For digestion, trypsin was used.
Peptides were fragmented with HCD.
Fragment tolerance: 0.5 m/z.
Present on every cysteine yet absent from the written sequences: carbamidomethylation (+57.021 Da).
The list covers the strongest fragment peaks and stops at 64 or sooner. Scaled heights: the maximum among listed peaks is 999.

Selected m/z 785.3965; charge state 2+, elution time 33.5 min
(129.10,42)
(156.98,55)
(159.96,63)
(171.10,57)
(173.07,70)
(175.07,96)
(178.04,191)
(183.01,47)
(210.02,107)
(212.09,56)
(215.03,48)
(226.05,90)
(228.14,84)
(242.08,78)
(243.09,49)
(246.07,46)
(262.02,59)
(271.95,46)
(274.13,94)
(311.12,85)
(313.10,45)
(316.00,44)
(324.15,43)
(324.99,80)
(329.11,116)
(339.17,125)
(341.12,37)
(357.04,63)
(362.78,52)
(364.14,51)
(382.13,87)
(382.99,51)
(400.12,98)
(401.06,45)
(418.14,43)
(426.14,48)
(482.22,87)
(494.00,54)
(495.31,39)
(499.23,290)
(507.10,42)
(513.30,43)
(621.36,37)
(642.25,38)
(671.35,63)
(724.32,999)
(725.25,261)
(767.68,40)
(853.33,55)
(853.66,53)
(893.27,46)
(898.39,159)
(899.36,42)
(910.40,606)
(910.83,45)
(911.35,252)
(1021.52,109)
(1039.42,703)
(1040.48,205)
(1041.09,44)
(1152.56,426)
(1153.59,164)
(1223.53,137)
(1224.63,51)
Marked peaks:
- y1-H2O, 156.98
- b2, 173.07
- y1, 175.07
- b3-H2O, 242.08
- y2, 274.13
- b4-H2O, 329.11
- b5-H2O, 400.12
- b5, 418.14
- y4-NH3, 482.22
- y4, 499.23
- b6-H2O, 513.30
- b7-H2O, 642.25
- y6, 724.32
- y6 isotope, 725.25
- y7, 853.33
- y8, 910.40
- y9-H2O, 1021.52
- y9, 1039.42
- y9 isotope, 1040.48
- y10, 1152.56
- y10 isotope, 1153.59
- y11, 1223.53
- y11 isotope, 1224.63
Interpretation: ATSSALEGEPQPQVR
Reliability: 99%
PTMs: none
Formula: C65H108N20O25
Error: -0.6 ppm
Matched intensity: 64%
Measured neutral mass: 1568.778 Da
Residues the ladder does not order: A1-T2, P10-Q11, P12-Q13